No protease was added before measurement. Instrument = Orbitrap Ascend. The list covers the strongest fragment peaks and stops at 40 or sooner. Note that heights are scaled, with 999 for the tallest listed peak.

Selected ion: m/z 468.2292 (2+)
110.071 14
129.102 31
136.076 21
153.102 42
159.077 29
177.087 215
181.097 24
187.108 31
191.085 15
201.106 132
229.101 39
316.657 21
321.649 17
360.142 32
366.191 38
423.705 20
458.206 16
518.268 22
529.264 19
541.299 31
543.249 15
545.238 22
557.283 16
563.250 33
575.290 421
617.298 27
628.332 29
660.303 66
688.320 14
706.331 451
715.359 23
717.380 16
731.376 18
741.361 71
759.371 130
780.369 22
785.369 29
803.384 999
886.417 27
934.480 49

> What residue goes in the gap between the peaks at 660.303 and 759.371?
Gap of 99.068 observed, consistent with residue mass 99.068 for valine (V).

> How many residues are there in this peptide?
9 residues long.

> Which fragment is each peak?
177.087 is y(2) +SA, 717.380 is y(7), 563.250 is b(5), 660.303 is b(6) +P, 759.371 is b(7) +V, 423.705 is b(8)++ +S, 159.077 is y(2)-H2O, 458.206 is b(4)-H2O, 545.238 is b(5)-H2O, 321.649 is b(6)-H2O++, 741.361 is b(7)-H2O, 191.085 is a(2), 731.376 is a(7)

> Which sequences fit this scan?
1. MSKESPVSA, near certain